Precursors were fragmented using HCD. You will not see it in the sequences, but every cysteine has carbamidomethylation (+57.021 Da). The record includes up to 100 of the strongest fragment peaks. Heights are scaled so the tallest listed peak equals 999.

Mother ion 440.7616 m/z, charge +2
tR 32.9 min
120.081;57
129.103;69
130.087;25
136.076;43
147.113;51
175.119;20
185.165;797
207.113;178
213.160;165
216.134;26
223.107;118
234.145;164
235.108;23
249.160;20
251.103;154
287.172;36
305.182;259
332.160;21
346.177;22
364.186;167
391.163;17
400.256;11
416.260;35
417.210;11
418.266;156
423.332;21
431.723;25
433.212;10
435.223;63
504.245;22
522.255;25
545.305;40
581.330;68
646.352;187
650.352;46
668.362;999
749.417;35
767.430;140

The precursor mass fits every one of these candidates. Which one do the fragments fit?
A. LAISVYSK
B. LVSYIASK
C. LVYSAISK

Answer: B

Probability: 99%
Assignments:
| m/z | ion |
|---|---|
| 129.103 | y1-H2O |
| 130.087 | y1-NH3 |
| 136.076 | imm. Y |
| 147.113 | y1 |
| 185.165 | a2 |
| 213.160 | b2 |
| 216.134 | y2-H2O |
| 223.107 | SY-CO internal |
| 234.145 | y2 |
| 251.103 | SY internal |
| 287.172 | y3-H2O |
| 305.182 | y3 |
| 346.177 | SYI-H2O internal |
| 364.186 | SYI internal |
| 400.256 | y4-H2O |
| 418.266 | y4 |
| 435.223 | SYIA internal |
| 581.330 | y5 |
| 650.352 | y6-H2O |
| 668.362 | y6 |
| 749.417 | y7-H2O |
| 767.430 | y7 |